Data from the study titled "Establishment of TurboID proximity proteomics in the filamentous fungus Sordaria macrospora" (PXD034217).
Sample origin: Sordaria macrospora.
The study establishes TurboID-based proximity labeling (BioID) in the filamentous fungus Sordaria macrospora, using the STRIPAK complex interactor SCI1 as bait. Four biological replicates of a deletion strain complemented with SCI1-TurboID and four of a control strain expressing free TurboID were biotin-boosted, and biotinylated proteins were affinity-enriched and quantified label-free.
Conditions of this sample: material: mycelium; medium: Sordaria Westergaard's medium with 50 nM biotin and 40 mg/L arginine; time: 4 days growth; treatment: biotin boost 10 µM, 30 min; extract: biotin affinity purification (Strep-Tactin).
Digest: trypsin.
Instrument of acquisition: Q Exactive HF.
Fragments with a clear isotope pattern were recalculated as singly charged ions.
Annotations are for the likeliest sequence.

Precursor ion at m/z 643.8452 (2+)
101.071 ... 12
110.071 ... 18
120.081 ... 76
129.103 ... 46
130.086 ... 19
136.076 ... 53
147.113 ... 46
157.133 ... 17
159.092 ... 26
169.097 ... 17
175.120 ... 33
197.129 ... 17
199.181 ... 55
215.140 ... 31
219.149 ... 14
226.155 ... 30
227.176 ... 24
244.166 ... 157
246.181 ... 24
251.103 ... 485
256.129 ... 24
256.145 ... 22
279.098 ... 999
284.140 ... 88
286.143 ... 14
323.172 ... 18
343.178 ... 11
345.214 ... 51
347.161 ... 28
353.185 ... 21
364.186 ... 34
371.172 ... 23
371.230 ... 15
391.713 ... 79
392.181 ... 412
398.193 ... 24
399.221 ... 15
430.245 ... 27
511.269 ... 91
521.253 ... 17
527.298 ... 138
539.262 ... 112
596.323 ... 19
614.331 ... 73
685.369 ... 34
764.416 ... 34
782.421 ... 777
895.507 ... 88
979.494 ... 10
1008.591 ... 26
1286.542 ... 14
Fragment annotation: y1 +K 147.113; y2 +P 244.166; y3 +W 430.245; y4 +P 527.298; y5 +S 614.331; y6 +A 685.369; y7 +P 782.421; y7^2 391.713; y8 +I 895.507; y9 +L 1008.591; b2 +DY 279.098; b3 +L 392.181; y1-H2O 129.103; y1-NH3 130.086; y2-H2O 226.155; y5-H2O 596.323; y7-H2O 764.416; a2 251.103; a3 364.186; internal-PA 169.097; internal-LI-CO 199.181; internal-LI 227.176; internal-PAS 256.129; internal-PW-CO 256.145; internal-PW 284.140; internal-PASP 353.185; internal-SPW 371.172; internal-PASPW 539.262; Imm-Y 136.076; Imm-W 159.092
Leading candidate: DYLIPASPWPK
Confidence: 0.99
PTMs: none | Molecular formula: C63H91N13O16 | Theoretical neutral mass: 1285.6707 Da | Precursor mass error: +4.0 ppm | Bonds covered: 9 of 10 | Stretches of unproven order: D1-Y2